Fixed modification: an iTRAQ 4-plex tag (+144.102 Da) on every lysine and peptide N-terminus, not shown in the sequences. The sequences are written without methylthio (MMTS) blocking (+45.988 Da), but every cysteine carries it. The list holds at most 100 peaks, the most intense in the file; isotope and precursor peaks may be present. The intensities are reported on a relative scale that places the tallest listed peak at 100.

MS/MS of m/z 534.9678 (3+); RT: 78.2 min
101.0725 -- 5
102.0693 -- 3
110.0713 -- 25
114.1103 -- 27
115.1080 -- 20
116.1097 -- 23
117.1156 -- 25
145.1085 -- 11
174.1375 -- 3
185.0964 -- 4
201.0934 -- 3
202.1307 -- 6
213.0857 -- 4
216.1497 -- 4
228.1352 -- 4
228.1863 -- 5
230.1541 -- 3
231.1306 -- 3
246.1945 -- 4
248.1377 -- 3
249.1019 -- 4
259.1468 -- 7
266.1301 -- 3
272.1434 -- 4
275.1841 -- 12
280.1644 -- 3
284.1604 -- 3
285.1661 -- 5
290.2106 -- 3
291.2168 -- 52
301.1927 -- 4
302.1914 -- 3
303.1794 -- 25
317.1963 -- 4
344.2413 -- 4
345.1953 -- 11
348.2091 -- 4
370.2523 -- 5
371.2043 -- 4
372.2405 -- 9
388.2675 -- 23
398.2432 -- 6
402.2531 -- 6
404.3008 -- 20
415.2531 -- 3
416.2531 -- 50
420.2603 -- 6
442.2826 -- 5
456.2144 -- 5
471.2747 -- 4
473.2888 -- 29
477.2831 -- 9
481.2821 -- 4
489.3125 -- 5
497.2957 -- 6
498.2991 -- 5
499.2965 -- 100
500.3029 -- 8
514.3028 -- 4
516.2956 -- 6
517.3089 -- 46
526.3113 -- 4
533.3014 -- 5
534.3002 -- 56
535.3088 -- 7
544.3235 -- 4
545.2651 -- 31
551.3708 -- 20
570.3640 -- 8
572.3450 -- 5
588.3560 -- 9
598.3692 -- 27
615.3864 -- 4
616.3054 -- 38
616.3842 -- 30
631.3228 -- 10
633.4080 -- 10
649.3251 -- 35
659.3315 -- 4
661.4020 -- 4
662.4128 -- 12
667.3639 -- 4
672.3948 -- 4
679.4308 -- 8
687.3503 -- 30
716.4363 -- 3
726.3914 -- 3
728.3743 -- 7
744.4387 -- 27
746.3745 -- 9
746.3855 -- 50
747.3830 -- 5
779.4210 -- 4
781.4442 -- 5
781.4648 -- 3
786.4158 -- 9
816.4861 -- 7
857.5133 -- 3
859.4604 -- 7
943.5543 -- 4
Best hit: GTLTVQLPDGGEK (99%)
Mass error: -3.3 ppm; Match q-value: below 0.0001; Order taken from the database: L3-T4, D9-G10
Peaks accounted for:
imm Q: 101.0725
tag reporter: 114.1103
tag reporter: 115.1080
tag reporter: 116.1097
tag reporter: 117.1156
cleaved tag: 145.1085
a1: 174.1375
b1: 202.1307
int PD: 213.0857
int VQ: 228.1352
a2: 275.1841
b2-H2O: 285.1661
y1: 291.2168
b2: 303.1794
a3: 388.2675
y2-H2O: 402.2531
int TLTV: 415.2531
y2: 420.2603
y3: 477.2831
b4-H2O: 499.2965
b4-H2O iso1: 500.3029
y4-H2O: 516.2956
b4: 517.3089
b5-H2O: 598.3692
b5: 616.3842
y5-H2O: 631.3228
y5: 649.3251
y6-H2O: 728.3743
b6: 744.4387
y6: 746.3855
y6 iso1: 747.3830
b7: 857.5133
y7: 859.4604

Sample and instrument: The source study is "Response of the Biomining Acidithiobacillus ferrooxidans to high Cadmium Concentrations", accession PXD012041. Origin (species): Acidithiobacillus ferrooxidans ATCC 53993. Sample details: strain: ATCC 53993; material: cells; itraq mix: control (114), adapted to 100 mM CdSO4 (115), 60 min shock in 75 mM CdSO4 (116). Enzyme used for proteolysis: trypsin. The peptides were measured on TripleTOF 5600.